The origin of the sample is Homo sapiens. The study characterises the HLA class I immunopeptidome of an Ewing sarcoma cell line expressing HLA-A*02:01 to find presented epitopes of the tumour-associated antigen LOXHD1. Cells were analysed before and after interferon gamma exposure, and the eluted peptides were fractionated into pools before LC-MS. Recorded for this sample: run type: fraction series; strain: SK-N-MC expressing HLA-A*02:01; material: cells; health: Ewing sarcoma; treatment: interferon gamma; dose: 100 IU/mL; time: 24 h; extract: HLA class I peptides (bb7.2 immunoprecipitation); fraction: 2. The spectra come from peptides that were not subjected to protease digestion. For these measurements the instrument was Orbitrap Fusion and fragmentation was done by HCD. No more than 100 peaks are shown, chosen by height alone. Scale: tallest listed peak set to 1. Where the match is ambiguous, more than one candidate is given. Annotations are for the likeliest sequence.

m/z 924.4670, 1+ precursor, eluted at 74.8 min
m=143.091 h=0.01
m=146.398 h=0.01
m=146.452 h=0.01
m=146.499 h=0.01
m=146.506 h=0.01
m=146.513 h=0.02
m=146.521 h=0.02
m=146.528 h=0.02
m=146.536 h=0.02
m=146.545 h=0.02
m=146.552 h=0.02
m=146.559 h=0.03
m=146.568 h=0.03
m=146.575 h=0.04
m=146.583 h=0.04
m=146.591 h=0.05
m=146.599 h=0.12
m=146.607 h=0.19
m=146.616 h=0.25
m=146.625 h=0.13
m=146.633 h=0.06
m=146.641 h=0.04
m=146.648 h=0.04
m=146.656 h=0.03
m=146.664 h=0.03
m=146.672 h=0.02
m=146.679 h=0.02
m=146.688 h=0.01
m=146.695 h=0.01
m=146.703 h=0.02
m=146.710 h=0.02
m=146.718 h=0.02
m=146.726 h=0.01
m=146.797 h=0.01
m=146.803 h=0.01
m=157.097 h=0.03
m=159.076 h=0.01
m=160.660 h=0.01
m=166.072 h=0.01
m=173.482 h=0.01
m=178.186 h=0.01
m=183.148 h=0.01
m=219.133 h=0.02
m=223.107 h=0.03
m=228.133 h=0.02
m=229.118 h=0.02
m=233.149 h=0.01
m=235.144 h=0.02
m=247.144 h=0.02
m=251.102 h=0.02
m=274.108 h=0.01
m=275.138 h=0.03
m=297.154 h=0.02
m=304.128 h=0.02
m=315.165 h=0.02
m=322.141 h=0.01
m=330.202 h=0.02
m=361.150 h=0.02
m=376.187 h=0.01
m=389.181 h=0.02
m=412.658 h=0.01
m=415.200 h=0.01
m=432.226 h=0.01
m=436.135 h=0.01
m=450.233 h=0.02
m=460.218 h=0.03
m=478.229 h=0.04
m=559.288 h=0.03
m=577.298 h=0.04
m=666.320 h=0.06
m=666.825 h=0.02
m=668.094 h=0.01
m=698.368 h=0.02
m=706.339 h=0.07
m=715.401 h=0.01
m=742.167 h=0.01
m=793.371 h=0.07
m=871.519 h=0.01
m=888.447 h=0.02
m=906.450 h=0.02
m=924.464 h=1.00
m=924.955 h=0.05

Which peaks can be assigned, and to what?
219.133: y2
157.097: b2
228.133: b3
315.165: b4
478.229: b5
577.298: b6
706.339: b7
793.371: b8
297.154: b4-H2O
460.218: b5-H2O
559.288: b6-H2O
450.233: a5
906.450: precursor-H2O
924.464: precursor

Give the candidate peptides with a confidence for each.
GVASYVESI (prob. 0.99)